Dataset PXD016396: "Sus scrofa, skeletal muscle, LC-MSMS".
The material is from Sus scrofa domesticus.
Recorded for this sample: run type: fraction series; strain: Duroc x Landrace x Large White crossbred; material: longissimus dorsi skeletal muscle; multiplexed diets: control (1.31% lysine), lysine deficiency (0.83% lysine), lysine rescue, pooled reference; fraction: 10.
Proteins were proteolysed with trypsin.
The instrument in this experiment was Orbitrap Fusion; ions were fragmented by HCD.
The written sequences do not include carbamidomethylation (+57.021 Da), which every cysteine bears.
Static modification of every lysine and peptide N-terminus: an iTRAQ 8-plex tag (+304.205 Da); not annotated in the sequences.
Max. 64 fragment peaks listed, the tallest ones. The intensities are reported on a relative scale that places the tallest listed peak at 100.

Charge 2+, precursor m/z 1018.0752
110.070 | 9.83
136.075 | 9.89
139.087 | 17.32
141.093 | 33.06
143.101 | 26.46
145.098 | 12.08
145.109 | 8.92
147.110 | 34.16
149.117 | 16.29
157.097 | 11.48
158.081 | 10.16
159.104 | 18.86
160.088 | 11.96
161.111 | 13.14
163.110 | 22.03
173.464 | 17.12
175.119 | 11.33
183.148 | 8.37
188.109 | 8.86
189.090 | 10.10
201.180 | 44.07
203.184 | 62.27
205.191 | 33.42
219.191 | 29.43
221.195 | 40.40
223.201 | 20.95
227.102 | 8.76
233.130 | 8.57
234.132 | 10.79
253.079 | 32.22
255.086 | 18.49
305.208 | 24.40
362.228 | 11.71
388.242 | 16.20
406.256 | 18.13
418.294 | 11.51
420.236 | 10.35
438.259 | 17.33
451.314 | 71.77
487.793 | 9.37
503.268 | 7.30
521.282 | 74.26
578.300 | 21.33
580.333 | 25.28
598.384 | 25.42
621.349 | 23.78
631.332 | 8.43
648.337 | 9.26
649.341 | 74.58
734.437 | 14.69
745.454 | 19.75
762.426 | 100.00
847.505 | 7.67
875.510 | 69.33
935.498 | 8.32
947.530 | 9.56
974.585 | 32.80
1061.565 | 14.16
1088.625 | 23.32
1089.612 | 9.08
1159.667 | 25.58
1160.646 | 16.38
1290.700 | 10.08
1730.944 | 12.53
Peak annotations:
mz,ion
451.314,y1
598.384,y2
745.454,y3
947.530,y5
1061.565,y6
1160.646,y7
406.256,b1
521.282,b2
578.300,b3
649.341,b4
762.426,b5
875.510,b6
974.585,b7
1088.625,b8
1159.667,b9
1290.700,b10
503.268,b2-H2O
631.332,b4-H2O
621.349,a4
Proposed sequence: TDGALLVNAMFFK (confidence 0.99)
Mods: only the fixed ones
Calculated mass: 2034.1433 Da
Bond coverage: 12 of 12
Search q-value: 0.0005
Order not fixed by the main ion series: none